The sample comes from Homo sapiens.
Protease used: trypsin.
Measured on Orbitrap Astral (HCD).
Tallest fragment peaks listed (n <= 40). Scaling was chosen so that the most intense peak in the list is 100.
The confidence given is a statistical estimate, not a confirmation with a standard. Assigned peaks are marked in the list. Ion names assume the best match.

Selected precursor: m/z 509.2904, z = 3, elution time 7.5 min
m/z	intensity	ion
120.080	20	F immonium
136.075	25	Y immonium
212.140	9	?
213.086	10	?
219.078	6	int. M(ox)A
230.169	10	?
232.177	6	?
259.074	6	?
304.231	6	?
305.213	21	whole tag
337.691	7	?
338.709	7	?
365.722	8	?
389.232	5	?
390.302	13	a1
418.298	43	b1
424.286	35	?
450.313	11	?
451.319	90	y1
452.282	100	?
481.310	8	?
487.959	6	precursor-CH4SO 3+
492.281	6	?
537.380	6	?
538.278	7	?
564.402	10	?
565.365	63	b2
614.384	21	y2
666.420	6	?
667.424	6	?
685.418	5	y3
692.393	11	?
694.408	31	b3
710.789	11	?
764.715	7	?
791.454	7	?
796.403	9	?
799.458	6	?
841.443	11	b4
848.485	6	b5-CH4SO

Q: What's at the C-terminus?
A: The residue is lysine (K).

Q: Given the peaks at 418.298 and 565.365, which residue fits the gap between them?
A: They sit 147.067 apart, and that matches phenylalanine (F) (residue mass 147.068).

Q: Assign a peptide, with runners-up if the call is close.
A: (tmtpro)-LFEM(ox)AYK(tmtpro)
How sure: confident

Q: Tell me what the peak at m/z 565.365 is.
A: The signal at m/z 565.365 corresponds to b2, namely the first 2 residues (LF), charge 1+.

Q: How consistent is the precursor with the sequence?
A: Against the calculated m/z of 509.2909, the error is -0.9 ppm.